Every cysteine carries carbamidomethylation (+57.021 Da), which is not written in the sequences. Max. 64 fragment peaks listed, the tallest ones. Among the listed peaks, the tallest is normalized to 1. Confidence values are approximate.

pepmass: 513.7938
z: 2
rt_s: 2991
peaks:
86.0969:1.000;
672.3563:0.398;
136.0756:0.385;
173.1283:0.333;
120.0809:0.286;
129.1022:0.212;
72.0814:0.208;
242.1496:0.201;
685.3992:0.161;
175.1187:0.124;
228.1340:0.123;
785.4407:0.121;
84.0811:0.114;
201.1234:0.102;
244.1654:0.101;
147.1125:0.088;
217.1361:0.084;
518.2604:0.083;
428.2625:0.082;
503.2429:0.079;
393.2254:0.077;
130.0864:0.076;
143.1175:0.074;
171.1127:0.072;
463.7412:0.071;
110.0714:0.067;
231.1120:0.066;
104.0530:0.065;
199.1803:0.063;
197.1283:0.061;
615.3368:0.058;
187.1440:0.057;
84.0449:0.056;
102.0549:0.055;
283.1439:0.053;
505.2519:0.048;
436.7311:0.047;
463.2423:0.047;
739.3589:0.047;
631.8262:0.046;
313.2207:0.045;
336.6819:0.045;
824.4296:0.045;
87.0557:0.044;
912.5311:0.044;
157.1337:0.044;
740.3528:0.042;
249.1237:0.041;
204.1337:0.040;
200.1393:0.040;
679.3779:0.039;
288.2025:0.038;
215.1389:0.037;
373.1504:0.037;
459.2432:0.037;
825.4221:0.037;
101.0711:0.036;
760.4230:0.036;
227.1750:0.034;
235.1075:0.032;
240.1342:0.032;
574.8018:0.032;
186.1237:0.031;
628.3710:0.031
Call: AGLLGGVHFR (firm)
Modifications: none
Calculated mass: 1025.5770 Da
Precursor error: -3.9 ppm
Explained intensity: 47%
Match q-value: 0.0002
Source protein: Aromatic-L-amino-acid decarboxylase (100119990, A0A7M7G4B6)
Taxon: Nasonia vitripennis
Order not fixed by the main ion series: A1-L3, G6-V7, H8-F9
What each peak is: immonium L/I at 86.0969, y6 at 672.3563, immonium F at 120.0809, immonium V at 72.0814, b3 at 242.1496, y1 at 175.1187, int. LGG at 228.1340, y7 at 785.4407, y7++ at 393.2254, int. GL-CO at 143.1175, int. GL at 171.1127, immonium H at 110.0714, int. LL-CO at 199.1803, y5 at 615.3368, y6++ at 336.6819, y3 at 459.2432, a2 at 101.0711, int. LL at 227.1750

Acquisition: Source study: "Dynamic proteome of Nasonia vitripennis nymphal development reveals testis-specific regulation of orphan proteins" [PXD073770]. Taxon: Nasonia vitripennis. The protease used was trypsin. Data acquired on Q Exactive HF.